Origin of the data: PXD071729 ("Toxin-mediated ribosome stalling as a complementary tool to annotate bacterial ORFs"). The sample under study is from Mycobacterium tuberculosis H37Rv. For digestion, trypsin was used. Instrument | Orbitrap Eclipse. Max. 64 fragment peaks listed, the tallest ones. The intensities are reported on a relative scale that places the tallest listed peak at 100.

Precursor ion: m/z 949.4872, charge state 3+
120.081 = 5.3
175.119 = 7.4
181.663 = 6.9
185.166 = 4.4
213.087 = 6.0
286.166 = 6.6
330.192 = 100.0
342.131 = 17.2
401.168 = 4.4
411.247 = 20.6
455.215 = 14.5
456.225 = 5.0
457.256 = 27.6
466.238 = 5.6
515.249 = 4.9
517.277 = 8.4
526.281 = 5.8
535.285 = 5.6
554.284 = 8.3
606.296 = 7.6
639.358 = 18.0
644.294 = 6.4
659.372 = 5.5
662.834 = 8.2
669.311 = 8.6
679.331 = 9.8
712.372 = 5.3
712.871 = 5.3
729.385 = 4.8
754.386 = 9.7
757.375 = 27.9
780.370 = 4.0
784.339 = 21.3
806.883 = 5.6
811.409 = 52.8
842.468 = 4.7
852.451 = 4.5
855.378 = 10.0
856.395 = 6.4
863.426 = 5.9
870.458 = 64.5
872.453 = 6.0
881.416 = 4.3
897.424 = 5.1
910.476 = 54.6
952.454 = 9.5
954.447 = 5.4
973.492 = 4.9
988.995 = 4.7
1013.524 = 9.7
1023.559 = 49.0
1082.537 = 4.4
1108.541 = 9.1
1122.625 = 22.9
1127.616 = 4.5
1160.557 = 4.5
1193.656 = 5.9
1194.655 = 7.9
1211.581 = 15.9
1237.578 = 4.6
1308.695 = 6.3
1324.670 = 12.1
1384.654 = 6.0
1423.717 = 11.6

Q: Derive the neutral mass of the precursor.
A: The m/z less the proton mass (1.00728), all multiplied by 3, is 2845.440 Da.

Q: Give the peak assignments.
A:
175.119: y1 +R
411.247: y3 +HV
526.281: y4 +D
639.358: y5 +I
754.386: y6 +D
811.409: y7 +G
910.476: y8 +V
1023.559: y9 +I
1122.625: y10 +V
1193.656: y11 +A
1308.695: y12 +D
988.995: y18²⁺
515.249: b5
644.294: b6 +E
757.375: b7 +I
870.458: b8 +I
1082.537: b10 +PD
1211.581: b11 +E
606.296: b11²⁺
1324.670: b12 +L
662.834: b12²⁺
1423.717: b13 +V
712.372: b13²⁺
852.451: b8-H2O
842.468: a8
213.087: int(PD)
342.131: int(PDE)
401.168: int(EAAE)
455.215: int(IPDE)
554.284: int(PDELV)
669.311: int(PDELVD)
712.871: b13²⁺ 13C
1194.655: y11 13C

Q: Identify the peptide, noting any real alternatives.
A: KDEAAEIIPDELVDDAVIVGDIDHVR - 0.99
Apparently also in the isolation window: GMLTLFEGVATGAADGYAR [z=2] - y8 780.370, y9 881.416, y10 952.454, y12 1108.541, y13 1237.578, y14 1384.654